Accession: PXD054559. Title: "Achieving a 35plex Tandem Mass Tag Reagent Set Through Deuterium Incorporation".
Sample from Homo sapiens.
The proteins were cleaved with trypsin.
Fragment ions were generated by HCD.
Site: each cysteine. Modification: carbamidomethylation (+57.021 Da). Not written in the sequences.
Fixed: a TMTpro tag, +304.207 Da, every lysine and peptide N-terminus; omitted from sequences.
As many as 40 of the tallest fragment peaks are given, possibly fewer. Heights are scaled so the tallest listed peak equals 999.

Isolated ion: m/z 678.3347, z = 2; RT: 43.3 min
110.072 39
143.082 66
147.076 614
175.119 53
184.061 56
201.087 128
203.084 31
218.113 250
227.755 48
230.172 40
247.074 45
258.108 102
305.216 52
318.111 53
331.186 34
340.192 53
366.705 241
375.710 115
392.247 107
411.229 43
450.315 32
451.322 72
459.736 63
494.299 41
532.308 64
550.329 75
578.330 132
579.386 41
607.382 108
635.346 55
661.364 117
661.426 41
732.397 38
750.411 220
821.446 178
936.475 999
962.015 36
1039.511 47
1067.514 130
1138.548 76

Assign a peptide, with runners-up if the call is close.
SWTAADMAAQ (confident)

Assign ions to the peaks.
143.082 → internal AA
147.076 → y1+
201.087 → y2-NH3+
203.084 → internal MA
218.113 → y2+
247.074 → internal DM
258.108 → internal AAD
305.216 → intact tag
318.111 → internal ADM
392.247 → b1+
550.329 → a2+
578.330 → b2+
661.364 → b3-H2O+
732.397 → b4-H2O+
750.411 → b4+
821.446 → b5+
936.475 → b6+
1067.514 → b7+
1138.548 → b8+